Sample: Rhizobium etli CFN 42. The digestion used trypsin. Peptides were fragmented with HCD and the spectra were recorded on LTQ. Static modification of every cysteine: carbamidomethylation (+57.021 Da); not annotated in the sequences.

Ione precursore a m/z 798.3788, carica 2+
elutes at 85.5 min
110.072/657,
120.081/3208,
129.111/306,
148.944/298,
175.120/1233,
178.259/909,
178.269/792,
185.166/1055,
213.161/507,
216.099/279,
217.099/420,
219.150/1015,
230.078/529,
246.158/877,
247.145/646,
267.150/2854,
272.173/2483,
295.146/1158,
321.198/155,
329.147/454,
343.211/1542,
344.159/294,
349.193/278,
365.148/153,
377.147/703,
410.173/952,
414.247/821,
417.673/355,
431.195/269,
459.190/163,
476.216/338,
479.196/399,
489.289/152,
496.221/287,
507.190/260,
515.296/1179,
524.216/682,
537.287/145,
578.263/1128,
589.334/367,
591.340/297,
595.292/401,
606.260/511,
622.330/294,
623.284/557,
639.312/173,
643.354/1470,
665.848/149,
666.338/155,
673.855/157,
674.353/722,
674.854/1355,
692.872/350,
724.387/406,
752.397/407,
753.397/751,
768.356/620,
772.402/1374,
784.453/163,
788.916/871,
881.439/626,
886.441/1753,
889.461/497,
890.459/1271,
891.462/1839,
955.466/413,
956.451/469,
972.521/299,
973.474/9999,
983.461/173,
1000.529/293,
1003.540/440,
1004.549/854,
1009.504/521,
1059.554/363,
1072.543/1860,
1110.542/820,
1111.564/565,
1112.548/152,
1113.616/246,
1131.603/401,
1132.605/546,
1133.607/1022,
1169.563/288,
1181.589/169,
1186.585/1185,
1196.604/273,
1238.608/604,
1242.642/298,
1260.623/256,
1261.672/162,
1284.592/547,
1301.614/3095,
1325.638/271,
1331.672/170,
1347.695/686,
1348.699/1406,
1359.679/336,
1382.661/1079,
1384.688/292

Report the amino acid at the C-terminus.
Residue: arginine (R).

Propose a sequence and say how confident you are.
  FFDNVSNEQTAAPR - 99%

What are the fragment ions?
120.08  imm F
175.12  y1
230.08  internal DN
267.15  a2
272.17  y2
295.15  b2
329.15  internal DNV
343.21  y3
377.15  internal FDN
410.17  b3
414.25  y4
476.22  internal FDNV
496.22  a4
507.19  b4-NH3
515.30  y5
524.22  b4
595.29  a5
606.26  b5-NH3
623.28  b5
643.35  y6
772.40  y7
886.44  y8
955.47  y9-H2O
956.45  y9-NH3
973.47  y9
1072.54  y10
1169.56  y11-NH3
1186.59  y11
1284.59  y12-NH3
1301.61  y12

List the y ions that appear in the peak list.
y1, y2, y3, y4, y5, y6, y7, y8, y9, y10, y11 and y12.

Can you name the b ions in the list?
b2, b3, b4 and b5.

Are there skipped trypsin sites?
The peptide contains none.

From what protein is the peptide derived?
Pyrophosphate--fructose 6-phosphate 1-phosphotransferase (pfk, Q2K6A6), residues 174 to 187.